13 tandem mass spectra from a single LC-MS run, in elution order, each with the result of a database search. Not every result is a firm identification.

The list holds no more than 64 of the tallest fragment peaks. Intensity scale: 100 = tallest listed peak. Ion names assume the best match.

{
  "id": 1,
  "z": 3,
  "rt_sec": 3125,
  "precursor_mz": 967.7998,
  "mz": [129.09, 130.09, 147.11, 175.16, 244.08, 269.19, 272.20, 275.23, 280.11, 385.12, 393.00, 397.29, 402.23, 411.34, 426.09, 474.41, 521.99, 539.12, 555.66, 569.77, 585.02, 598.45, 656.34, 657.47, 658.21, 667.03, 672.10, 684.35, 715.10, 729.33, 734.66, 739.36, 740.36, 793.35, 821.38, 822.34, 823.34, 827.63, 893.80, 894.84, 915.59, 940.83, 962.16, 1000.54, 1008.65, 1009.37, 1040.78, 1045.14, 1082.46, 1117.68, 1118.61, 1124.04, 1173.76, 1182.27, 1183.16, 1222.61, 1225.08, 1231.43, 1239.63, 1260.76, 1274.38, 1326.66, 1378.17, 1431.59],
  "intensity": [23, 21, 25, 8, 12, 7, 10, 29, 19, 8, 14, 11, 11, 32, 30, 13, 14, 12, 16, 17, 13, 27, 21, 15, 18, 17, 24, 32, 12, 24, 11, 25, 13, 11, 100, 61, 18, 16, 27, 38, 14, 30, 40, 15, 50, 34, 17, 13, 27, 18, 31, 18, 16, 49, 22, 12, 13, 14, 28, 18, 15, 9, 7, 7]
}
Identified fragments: b8 (821.38), b8 iso1 (822.34), b19++ (1008.65), b22++ (1182.27), prec-H2O+++ (962.16), b7 (684.35), b8++ (411.34), y3 (426.09), y2 (275.23), b12++ (598.45), b20++ (1082.46), b17++ (893.80), y6 (739.36), y1 (147.11), b13++ (672.10), a1 or y1-H2O (129.09), b21++ (1117.68), b11++ or y14+++ (569.77), b16-H2O++ (827.63), y6 iso1 (740.36), b2 (244.08), b25++ (1378.17)
Best hit: RSGAQAIHPGYGFLSENTEFAELC[+47.9847]KK, probability 0.85
Backbone bonds with an ion: 13 of 25

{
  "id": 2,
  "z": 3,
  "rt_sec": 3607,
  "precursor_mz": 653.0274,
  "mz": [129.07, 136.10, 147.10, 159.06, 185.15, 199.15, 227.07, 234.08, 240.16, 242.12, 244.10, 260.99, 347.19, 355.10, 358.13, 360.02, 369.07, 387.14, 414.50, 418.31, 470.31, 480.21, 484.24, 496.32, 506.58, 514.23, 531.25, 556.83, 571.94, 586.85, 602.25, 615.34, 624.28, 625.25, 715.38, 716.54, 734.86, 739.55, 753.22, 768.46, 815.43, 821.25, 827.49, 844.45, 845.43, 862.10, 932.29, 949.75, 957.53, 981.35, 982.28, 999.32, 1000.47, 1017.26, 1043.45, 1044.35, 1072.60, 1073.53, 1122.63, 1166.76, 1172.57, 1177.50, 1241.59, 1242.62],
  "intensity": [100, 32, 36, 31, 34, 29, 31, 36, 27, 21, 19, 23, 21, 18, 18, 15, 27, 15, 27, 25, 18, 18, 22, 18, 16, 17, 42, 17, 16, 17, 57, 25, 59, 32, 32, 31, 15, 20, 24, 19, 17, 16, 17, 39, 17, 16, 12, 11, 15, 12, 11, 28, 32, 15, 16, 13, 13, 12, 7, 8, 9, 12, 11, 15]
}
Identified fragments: y1-H2O (129.07), y6 (602.25), y5 (531.25), y8 (844.45), y1 (147.10), y2 (234.08), y7 (715.38), b8 (999.32), y4 (418.31), b2 (242.12), y3 (347.19), y9-H2O++ or a4 (470.31), b4-H2O (480.21), y7++ (358.13), y8 iso1 (845.43), y5-NH3 (514.23), b9++ (556.83), b15++ (862.10), y9 (957.53), y10 (1072.60), b8-H2O (981.35), b10 (1241.59)
Best hit: LKQQEQEDLELAIALSK selected as M+1, probability 0.99
Backbone bonds with an ion: 11 of 16

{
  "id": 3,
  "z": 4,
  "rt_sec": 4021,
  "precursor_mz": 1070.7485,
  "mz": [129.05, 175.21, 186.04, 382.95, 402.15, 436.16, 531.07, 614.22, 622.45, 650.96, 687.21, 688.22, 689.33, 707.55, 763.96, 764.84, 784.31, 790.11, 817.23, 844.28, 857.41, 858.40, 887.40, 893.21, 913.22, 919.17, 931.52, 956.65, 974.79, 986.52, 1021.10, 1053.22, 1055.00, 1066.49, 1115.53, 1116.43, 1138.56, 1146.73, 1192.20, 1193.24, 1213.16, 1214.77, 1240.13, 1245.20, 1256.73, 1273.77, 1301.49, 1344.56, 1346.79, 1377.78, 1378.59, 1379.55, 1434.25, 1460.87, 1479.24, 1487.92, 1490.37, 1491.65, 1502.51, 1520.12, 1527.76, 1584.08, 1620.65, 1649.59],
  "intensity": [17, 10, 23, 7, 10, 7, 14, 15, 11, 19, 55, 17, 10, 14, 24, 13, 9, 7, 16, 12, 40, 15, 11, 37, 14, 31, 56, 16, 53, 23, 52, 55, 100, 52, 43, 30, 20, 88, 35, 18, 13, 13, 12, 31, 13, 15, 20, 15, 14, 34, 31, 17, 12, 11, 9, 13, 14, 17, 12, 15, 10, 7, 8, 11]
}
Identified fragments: y25+++ (931.52), y28+++ (1053.22), y6 (687.21), prec-H2O++++ (1066.49), y10 (1115.53), y8 (857.41), y24+++ (893.21), y31+++ (1192.20), b24++ (1377.78), b24+++ (919.17), y10 iso1 (1116.43), y14++ (763.96), y9 (986.52), y12++ (650.96), y6 iso1 (688.22), b25+++ (956.65), y8 iso1 (858.40), y4 or b5-H2O (531.07), b21++ (1213.16), b25++ (1434.25), b8 (844.28), y11++ or b11-H2O++ (622.45), y26++ (1460.87), y1 (175.21), y3 (402.15)
Best hit: ISSM[+15.9949]NSAHC[+47.9847]EHVEDEGESRYVLTDIIGKEEGIGVENLR, probability 0.70

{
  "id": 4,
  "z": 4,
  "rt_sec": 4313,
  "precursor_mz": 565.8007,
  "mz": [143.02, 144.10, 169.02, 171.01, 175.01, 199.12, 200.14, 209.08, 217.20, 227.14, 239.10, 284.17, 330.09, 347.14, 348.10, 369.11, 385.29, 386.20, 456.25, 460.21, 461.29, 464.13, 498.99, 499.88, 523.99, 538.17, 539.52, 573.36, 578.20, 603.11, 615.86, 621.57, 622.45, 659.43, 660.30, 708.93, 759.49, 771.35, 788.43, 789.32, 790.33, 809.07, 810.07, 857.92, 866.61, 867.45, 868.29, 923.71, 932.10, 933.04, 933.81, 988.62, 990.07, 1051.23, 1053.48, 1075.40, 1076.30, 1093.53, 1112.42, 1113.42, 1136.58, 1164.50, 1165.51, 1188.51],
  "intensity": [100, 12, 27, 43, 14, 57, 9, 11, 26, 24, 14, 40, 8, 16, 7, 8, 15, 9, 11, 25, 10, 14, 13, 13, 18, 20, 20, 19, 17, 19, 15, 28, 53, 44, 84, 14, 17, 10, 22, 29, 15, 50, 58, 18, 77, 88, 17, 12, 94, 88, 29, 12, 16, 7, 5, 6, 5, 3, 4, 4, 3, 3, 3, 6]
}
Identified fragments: a2 (143.02), y16++ (932.10), y6 (660.30), y15++ (866.61), b4++ (199.12), y14++ (809.07), b2 (171.01), b3 (284.17), y4 (460.21), y7 (788.43), y5 (573.36), y15+++ (578.20), y3 (347.14), y1 (175.01), y9++ (498.99), y17++ (988.62), y7-NH3 (771.35), y4 iso1 (461.29), y3-NH3 (330.09), y10-H2O (1093.53)
Best hit: GLLLMDTTFRDAHQSLLATR selected as M+1, probability 0.55; or GLLLMDTTFRDAHQ[+0.9840]SLLATR, probability 0.25; or GLLLMDTTFR[+0.9840]DAHQSLLATR, probability 0.05

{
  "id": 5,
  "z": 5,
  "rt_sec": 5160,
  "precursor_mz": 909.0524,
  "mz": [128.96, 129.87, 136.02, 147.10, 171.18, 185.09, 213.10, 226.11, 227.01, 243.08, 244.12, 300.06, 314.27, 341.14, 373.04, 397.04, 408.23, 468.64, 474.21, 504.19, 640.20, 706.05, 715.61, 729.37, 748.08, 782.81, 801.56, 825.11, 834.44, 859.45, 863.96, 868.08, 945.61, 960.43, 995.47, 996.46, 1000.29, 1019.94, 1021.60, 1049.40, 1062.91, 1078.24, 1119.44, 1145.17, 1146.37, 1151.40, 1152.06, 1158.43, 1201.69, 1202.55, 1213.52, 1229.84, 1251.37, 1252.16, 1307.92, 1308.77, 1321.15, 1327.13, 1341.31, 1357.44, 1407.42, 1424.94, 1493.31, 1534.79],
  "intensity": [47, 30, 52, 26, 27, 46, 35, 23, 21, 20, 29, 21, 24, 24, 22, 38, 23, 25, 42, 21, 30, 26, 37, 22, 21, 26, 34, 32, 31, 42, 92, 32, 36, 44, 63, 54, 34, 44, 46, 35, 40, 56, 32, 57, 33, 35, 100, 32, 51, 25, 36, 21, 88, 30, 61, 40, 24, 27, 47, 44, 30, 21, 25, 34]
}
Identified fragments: y20++ (1251.37), y21++ (1307.92), y18++ (1145.17), imm Y (136.02), y19++ (1201.69), a2 (185.09), y22++ (1357.44), b9 (960.43), b4 (474.21), y30+++ (1151.40), b2 (213.10), y20+++ (834.44), y1 (147.10), y4 (504.19)
Best hit: IVFNGEGDQEPGLEAGDVVIVLDQKEHDIYQRQDNDLIMK selected as M+1, probability 0.85
Backbone bonds with an ion: 11 of 39

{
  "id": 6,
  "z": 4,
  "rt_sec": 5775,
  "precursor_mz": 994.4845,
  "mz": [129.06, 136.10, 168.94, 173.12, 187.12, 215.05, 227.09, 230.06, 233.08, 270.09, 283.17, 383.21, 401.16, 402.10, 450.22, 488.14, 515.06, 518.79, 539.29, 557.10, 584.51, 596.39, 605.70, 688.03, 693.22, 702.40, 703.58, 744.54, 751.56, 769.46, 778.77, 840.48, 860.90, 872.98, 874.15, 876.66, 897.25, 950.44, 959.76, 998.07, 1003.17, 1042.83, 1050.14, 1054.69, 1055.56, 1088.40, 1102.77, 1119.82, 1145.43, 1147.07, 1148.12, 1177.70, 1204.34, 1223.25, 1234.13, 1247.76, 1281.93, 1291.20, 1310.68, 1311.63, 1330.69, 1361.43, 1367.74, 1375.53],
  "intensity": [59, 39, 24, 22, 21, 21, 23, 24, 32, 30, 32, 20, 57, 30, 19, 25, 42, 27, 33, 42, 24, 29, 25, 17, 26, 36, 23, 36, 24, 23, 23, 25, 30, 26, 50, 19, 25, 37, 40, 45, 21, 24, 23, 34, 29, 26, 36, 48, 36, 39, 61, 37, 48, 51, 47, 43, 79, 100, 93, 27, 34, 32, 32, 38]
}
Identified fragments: none made
Best hit: none found

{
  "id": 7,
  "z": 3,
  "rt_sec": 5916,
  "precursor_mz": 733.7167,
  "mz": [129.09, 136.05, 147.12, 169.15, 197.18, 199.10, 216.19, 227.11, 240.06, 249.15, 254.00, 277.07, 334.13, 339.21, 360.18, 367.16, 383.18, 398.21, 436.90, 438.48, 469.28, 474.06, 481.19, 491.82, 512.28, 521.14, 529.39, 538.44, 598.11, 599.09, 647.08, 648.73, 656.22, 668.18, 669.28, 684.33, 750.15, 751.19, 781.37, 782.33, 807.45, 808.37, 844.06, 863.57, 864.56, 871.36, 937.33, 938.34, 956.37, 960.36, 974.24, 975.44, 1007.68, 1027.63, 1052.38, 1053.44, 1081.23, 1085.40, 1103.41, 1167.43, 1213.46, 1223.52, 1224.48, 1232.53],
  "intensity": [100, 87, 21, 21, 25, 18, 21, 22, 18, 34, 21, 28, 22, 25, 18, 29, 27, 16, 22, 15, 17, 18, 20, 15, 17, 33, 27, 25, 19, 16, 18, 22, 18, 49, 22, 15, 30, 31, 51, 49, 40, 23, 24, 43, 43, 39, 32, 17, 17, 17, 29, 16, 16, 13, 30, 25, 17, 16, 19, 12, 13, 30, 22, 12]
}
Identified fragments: y1-H2O (129.09), imm Y (136.05), y7 (781.37), y6 (668.18), a2 (249.15), y5 (521.14), y9 (937.33), b7 (750.15), y10 (1052.38), y12 (1223.52), b2 (277.07), y10 iso1 (1053.44), y12 iso1 (1224.48), b3 (334.13), y6 iso1 (669.28), y1 (147.12), y9++ (469.28), y9 iso1 (938.34)
Best hit: IYGYPVGIIGNN[+0.9840]GVLFSESAK, probability 0.90
Backbone bonds with an ion: 10 of 20

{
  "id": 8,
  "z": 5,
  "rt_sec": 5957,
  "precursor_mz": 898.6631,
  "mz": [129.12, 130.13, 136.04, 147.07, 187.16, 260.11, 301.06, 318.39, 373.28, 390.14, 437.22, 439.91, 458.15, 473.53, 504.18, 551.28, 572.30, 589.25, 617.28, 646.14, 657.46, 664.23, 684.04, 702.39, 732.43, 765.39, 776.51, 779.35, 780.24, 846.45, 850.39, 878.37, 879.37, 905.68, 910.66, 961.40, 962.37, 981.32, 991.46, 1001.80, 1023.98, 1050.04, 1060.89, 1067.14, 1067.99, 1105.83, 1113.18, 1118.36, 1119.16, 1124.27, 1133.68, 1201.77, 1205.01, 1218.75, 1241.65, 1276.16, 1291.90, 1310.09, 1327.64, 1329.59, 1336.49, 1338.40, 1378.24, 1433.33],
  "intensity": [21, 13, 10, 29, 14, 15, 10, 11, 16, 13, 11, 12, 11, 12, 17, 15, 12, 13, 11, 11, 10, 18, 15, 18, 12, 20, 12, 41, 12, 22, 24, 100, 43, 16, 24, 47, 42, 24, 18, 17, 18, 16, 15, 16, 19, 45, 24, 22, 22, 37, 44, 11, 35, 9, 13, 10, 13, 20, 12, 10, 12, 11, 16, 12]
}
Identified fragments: none made
Best hit: unassigned

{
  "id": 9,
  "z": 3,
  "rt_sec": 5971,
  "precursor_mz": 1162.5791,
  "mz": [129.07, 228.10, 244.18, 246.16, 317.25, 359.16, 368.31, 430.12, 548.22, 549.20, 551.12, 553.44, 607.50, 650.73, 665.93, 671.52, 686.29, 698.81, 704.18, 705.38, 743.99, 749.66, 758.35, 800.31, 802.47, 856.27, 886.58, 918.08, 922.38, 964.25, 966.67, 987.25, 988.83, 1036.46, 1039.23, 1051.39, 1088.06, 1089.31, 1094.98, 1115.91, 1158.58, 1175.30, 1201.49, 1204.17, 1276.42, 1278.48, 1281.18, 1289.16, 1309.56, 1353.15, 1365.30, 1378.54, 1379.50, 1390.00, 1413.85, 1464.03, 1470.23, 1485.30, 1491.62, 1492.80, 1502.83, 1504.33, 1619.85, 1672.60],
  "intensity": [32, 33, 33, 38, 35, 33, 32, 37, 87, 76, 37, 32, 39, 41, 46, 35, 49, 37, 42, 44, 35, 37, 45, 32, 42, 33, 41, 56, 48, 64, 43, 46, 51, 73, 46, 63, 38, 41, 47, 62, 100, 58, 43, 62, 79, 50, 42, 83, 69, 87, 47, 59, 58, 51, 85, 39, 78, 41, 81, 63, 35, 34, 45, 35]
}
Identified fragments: none made
Best hit: no reliable match

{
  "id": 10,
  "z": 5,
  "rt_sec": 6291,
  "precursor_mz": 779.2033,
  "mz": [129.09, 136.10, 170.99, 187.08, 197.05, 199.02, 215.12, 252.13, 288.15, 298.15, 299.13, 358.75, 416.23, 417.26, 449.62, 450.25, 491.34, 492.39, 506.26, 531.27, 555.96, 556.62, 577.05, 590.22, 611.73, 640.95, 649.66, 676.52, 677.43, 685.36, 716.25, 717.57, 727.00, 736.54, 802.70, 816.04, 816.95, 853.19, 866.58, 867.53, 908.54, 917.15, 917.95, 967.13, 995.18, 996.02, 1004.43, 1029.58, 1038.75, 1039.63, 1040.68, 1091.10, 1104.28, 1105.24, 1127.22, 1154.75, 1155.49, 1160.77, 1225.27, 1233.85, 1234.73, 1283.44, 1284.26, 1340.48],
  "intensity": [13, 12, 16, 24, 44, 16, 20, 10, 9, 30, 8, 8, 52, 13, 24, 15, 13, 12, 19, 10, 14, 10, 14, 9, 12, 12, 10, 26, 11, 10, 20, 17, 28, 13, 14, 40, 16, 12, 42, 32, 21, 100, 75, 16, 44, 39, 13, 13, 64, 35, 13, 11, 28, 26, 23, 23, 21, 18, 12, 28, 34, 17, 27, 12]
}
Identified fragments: y16++ (917.15), y19++ (1038.75), y3 (416.23), y18++ (995.18), b2-H2O (197.05), y15++ (866.58), y14++ (816.04), b3-H2O (298.15), y20++ (1104.28), y23++ (1233.85), a2 (187.08), y21++ (1154.75), b17++ (908.54), b2 (215.12), y6 or b7-H2O (716.25), y24++ (1283.44), y3 iso1 (417.26), y20+++ (736.54), y1-H2O (129.09), imm Y (136.10), y4 (531.27), a3 (288.15)
Best hit: LTTPTYGDLNHLVSATMSGVTTCLRFPGQLNADLRK selected as M+1, probability 0.85
Backbone bonds with an ion: 12 of 35

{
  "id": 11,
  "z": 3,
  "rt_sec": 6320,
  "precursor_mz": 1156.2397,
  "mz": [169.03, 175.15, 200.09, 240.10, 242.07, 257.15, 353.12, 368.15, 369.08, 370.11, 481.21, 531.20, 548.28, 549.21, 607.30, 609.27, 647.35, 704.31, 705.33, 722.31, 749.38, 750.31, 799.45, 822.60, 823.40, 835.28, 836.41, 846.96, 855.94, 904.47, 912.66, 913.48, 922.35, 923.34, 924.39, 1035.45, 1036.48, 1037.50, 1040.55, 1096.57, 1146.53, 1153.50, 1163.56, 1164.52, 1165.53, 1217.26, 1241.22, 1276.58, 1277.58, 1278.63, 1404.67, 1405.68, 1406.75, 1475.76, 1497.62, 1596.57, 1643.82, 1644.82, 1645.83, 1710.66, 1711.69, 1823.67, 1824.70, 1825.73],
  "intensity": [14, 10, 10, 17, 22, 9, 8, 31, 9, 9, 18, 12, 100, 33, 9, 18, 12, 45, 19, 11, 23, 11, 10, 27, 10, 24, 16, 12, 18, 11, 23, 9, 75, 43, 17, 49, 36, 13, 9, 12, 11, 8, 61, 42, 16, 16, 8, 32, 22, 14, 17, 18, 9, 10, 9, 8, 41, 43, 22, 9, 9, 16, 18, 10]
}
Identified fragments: y4 (548.28), y8 (922.35), y10 (1163.56), y9 (1035.45), y6 or b6 (704.31), y8 iso1 (923.34), y15 iso1 (1644.82), y10 iso1 (1164.52), y15 (1643.82), y9 iso1 (1036.48), y4 iso1 (549.21), y11 (1276.58), y15++ (822.60), y7 (835.28), b16++ (912.66), b13++ (749.38), b2 (242.07), y11 iso1 (1277.58), b15++ (855.94), b16 iso1 (1824.70), y12 iso1 (1405.68), y12 (1404.67), b16 (1823.67), y7 iso1 (836.41), b15-H2O++ (846.96), y4-NH3 (531.20), y5 (647.35), y8-H2O (904.47), y10-NH3 (1146.53), y1 (175.15), y13 (1475.76), b13 (1497.62), b15 iso1 (1711.69), b5 (607.30), b15 (1710.66), b6++ or y6++ (353.12), b14 (1596.57)
Best hit: LQVEHPCTEM[+15.9949]ICD[-18.0106]VNLPAAQLQISMGVPLYR, probability 0.70; or LQVEHPCT[-18.0106]EM[+15.9949]ICDVNLPAAQLQISMGVPLYR, probability 0.10

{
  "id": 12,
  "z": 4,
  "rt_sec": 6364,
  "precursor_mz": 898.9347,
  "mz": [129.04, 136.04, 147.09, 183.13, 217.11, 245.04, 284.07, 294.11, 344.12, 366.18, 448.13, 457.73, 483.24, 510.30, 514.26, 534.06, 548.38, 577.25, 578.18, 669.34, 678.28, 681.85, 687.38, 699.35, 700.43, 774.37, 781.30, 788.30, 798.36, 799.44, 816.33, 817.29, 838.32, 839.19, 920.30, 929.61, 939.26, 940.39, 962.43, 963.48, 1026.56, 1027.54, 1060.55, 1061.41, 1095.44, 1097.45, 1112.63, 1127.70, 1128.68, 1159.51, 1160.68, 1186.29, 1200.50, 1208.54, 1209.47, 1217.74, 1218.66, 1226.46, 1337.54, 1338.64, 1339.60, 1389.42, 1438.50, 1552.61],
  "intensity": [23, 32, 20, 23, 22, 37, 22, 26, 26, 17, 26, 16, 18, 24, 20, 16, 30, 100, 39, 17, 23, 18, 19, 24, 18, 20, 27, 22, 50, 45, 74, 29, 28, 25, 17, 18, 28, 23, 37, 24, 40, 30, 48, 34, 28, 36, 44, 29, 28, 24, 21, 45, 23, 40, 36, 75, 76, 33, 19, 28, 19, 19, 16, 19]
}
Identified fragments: y4 (577.25), y21++ (1217.74), b8 (816.33), b8-H2O (798.36), b10 (1060.55), y19++ (1112.63), y8 (1026.56), y10-H2O or y21-H2O++ (1208.54), y4 iso1 (578.18), y9 (1097.45), b10 iso1 (1061.41), y10 (1226.46), imm Y (136.04), y8 iso1 (1027.54), b8 iso1 (817.29), b21++ (1127.70), y6 (838.32), b4 (448.13), y2 (294.11), b7-H2O (699.35), b11 (1159.51), y1-H2O (129.04), b11 iso1 (1160.68), y1 (147.09), y11 (1339.60), y24++ (1389.42), y25++ (1438.50)
Best hit: IGYNPATVPFVPISGWHGDNMLEASTNM[+15.9949]PWFK, probability 0.40

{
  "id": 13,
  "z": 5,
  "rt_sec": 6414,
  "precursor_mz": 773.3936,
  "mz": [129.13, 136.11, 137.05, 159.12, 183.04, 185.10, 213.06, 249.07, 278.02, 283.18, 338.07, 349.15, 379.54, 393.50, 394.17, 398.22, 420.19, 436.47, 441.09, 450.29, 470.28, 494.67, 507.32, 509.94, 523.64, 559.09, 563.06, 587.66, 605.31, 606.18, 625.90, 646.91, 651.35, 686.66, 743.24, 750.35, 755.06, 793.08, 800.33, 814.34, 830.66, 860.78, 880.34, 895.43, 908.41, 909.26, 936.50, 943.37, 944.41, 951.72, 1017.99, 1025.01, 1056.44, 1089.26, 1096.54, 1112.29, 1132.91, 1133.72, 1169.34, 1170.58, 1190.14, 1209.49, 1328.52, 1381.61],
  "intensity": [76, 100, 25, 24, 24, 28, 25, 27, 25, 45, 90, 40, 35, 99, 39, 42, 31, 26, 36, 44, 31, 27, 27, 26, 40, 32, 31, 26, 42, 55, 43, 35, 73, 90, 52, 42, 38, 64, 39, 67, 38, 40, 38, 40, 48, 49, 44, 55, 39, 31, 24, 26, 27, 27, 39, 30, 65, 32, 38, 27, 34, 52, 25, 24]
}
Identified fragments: imm Y (136.11), b10++ (686.66), y2 (338.07), y6 (814.34), y20++ or b29+++ (1132.91), y7 (943.37), y5 (743.24), b9 (1209.49), b7++ (450.29), b9++ (605.31), b8++ (523.64), b22+++ (860.78), y7 iso1 (944.41), y8 (1056.44), y19++ (1089.26), y17++ (1025.01)
Best hit: DERTFHIFYYLLSGAGEHLQSDLLLEAYNKYR selected as M+1, probability 0.99
Backbone bonds with an ion: 12 of 31

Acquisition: Organism: Xenopus laevis. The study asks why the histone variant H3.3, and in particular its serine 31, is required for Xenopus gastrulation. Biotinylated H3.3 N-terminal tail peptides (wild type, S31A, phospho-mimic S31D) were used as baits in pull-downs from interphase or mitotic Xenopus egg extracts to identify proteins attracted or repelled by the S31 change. Peptides were generated by digestion with trypsin. Spectra were acquired by HCD fragmentation; the instrument was Orbitrap Fusion. Fragments were measured at unit resolution, so match them within 0.5 m/z.